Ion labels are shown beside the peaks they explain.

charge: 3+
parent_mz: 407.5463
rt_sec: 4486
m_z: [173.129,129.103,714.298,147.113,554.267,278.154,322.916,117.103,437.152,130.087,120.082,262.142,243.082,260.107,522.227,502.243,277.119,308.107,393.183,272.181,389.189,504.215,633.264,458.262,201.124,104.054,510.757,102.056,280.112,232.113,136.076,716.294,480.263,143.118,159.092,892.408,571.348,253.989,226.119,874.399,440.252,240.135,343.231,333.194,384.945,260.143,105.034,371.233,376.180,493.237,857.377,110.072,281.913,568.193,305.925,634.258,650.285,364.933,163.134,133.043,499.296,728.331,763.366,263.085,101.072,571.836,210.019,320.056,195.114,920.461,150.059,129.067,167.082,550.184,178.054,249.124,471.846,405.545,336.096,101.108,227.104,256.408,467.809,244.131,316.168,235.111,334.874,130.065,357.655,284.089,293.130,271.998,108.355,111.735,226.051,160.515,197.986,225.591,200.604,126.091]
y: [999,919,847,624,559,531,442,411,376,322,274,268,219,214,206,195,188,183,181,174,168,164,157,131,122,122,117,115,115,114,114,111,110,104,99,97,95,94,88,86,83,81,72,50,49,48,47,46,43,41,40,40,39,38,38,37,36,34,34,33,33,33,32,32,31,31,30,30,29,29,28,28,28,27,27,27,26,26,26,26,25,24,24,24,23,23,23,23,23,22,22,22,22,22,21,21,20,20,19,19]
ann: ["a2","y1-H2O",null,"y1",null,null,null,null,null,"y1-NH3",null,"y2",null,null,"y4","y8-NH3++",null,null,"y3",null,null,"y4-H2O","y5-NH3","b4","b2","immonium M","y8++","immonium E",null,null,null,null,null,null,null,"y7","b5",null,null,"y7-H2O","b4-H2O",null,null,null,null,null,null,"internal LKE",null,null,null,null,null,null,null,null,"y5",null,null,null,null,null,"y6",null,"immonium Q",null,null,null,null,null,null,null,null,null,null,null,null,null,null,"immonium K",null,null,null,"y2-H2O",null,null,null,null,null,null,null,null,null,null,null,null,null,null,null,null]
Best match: SLKELQEMDK (prob. 99%)
PTMs: none; Elemental formula: C51H89N13O19S; Explained intensity: 42%; Cleavages seen: 8 of 9; From protein: Rho GDP-dissociation inhibitor 2 (ARHGDIB, P52566); Residues: 31-40; Protein's organism: Homo sapiens; Order not fixed by the main ion series: S1-L2

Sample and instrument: Taxon: Homo sapiens. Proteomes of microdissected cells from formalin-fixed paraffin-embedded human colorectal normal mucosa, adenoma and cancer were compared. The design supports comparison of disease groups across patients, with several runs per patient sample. The proteins were cleaved with trypsin. Method used for fragmentation: HCD.